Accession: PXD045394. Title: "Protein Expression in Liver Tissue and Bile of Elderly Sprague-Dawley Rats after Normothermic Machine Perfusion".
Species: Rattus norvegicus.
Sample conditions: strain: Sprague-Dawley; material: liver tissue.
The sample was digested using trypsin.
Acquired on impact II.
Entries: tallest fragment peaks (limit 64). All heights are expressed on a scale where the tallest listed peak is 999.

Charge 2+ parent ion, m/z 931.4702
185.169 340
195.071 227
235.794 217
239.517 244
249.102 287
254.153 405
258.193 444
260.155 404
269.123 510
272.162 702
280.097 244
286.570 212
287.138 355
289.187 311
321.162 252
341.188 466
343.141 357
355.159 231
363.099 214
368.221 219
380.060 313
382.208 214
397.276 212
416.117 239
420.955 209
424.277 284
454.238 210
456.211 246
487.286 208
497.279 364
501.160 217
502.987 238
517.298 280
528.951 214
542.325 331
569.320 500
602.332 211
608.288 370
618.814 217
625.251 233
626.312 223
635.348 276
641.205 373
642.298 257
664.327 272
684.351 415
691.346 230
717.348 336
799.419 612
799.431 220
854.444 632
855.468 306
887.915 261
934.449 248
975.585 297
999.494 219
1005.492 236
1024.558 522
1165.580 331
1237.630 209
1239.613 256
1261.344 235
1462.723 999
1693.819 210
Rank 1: LGTQPEPDAVGLDSGHIR
Match confidence: 0.90
Calculated mass: 1860.9330 Da
Intensity explained: 29%
Bonds covered: 8 of 17
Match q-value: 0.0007
Species: Rattus norvegicus
Observed mass: 1860.926 Da
Interpreted peaks: 254.153 b3-H2O, 272.162 b3, 287.138 int. GTQ, 382.208 b4-H2O, 456.211 int. TQPE, 497.279 b5, 569.320 y5, 618.814 y12++, 626.312 b6, 684.351 y6, 854.444 y8, 1024.558 y10, 1462.723 y14